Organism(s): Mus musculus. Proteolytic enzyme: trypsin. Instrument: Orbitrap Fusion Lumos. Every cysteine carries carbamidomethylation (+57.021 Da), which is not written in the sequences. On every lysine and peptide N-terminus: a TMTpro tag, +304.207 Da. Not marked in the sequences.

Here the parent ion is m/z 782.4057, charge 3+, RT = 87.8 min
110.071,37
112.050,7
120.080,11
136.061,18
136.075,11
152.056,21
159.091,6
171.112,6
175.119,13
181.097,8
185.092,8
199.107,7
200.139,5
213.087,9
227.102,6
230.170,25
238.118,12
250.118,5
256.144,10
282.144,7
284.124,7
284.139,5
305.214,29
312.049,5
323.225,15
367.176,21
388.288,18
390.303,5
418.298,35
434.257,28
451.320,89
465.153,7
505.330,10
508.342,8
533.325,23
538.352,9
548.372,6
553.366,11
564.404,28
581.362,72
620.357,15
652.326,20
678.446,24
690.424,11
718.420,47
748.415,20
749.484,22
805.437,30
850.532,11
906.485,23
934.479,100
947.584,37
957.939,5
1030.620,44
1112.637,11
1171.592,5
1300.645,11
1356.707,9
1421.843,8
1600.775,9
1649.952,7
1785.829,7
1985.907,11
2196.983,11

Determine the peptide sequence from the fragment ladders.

With m/z 782.4057 and charge 3+, the precursor has a neutral mass of 2344.195 Da.

Stepping through the y ions from the C-terminus, beginning from water plus a proton (19.018):
y1 451.320: +432.302 = K(+304.21)
y2 564.404: +113.084 = L/I
y3 678.446: +114.042 = N
y4 749.484: +71.038 = A
y5 850.532: +101.048 = T
y6 947.584: +97.052 = P
The whole peptide (MH+) lies 1397.62 above the last y ion, matching a gap of unknown composition

Reading from the N-terminal end, the b series starts at a proton (1.007):
b1 434.257: +433.250 = E with the terminal +304.21
b2 533.325: +99.068 = V
b3 620.357: +87.032 = S
b4 748.415: +128.058 = Q
b5 805.437: +57.022 = G
b6 934.479: +129.042 = E

The complement of y 947.584 lies 464.15 from b 934.479: a gap of unknown composition

Partial sequence: EVSQGE[464.15 Da]PTANLK. L = Leu or Ile.

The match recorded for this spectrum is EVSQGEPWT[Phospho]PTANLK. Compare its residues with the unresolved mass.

- PWT[Phospho]: calculated 464.146, observed 464.15
Calculated mass 2344.196 Da; observed 2344.195 Da.

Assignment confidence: 99%
Explained peaks:
- 159.091: Imm-W
- 171.112: PT-CO internal
- 181.097: PT-H2O internal
- 199.107: PT internal
- 227.102: EP internal
- 256.144: PW-CO internal
- 284.124: GEP internal
- 284.139: PW internal
- 305.214: cleaved tag
- 434.257: b1
- 451.320: y1
- 465.153: PWT[Phospho] internal
- 505.330: a2
- 533.325: b2
- 564.404: y2
- 620.357: b3
- 678.446: y3
- 748.415: b4
- 749.484: y4
- 805.437: b5
- 850.532: y5
- 906.485: a6
- 934.479: b6
- 947.584: y6
- 1030.620: y7-H3PO4
- 1300.645: b9-H3PO4